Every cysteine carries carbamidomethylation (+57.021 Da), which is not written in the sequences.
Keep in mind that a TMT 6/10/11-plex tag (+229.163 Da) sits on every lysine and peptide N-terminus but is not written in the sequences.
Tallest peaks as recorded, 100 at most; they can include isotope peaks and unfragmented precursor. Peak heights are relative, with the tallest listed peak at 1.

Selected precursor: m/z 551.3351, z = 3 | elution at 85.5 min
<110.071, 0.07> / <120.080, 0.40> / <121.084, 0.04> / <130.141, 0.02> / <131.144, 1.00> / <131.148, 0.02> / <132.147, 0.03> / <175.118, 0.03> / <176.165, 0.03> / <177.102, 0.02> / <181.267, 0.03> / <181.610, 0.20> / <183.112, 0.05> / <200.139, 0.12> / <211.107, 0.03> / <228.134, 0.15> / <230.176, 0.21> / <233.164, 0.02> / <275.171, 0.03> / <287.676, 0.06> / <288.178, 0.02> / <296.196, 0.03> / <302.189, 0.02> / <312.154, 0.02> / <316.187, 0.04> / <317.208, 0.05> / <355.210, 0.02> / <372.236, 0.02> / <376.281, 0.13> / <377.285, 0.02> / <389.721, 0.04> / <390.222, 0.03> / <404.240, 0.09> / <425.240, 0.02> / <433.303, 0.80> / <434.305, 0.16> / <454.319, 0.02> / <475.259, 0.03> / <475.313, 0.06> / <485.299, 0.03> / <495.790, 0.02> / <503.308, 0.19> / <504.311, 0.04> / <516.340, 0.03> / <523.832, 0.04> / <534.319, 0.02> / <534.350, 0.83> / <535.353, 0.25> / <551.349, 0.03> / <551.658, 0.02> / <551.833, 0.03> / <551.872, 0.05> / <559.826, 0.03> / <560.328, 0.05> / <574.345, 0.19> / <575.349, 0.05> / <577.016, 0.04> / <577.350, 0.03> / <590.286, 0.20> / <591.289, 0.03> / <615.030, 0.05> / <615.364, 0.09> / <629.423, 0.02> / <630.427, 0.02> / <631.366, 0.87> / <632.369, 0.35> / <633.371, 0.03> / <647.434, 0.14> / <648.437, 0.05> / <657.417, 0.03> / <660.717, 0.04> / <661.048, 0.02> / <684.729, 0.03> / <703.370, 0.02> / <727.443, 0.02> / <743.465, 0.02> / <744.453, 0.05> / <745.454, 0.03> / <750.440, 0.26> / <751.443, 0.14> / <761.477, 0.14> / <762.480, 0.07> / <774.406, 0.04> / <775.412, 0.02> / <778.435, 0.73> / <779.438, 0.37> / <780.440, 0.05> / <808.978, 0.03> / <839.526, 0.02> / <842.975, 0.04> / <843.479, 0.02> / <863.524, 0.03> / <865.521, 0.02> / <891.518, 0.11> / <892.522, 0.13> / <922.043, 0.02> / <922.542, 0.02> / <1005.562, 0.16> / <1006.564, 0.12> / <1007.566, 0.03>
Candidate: SSVAGFLNLTGK, confident, 99%
Modified residues: only the fixed ones | Calculated mass: 1650.9711 Da | Precursor error: +7.5 ppm | Protein: Isoaspartyl dipeptidase (iadA, P39377) | Residues: 334-345 | Protein's organism: Escherichia coli | Peptide ends: one end was not made by the enzyme | Order not fixed by the main ion series: none
Annotation: 376.281 = y1 | 433.303 = y2 | 534.350 = y3 | 647.434 = y4 | 761.477 = y5 | 317.208 = b1 | 404.240 = b2 | 503.308 = b3 | 574.345 = b4 | 631.366 = b5 | 778.435 = b6 | 891.518 = b7 | 1005.562 = b8 | 516.340 = y3-H2O | 629.423 = y4-H2O | 743.465 = y5-H2O | 744.453 = y5-NH3 | 372.236 = y5-H2O++ | 485.299 = b3-H2O | 475.313 = a3 | 750.440 = a6 | 863.524 = a7 | 120.080 = immonium F | 130.141 = reporter ion | 131.144 = reporter ion | 131.148 = reporter ion | 121.084 = immonium F 13C | 132.147 = reporter ion 13C | 377.285 = y1 13C | 434.305 = y2 13C | 504.311 = b3 13C | 535.353 = y3 13C | 575.349 = b4 13C | 630.427 = y4-H2O 13C | 632.369 = b5 13C | 633.371 = b5 13C2 | 648.437 = y4 13C | 745.454 = y5-NH3 13C | 751.443 = a6 13C | 762.480 = y5 13C | 779.438 = b6 13C | 780.440 = b6 13C2 | 892.522 = b7 13C | 1006.564 = b8 13C | 1007.566 = b8 13C2

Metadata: The sample was prepared from Escherichia coli. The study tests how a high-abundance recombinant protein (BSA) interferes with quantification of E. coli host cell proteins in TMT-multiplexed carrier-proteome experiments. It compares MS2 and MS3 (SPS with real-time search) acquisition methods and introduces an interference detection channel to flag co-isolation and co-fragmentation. Sample conditions: strain: DH5-alpha; material: cell lysate digest; medium: LB broth. Protein cleavage by trypsin. Acquired on Orbitrap Fusion with HCD.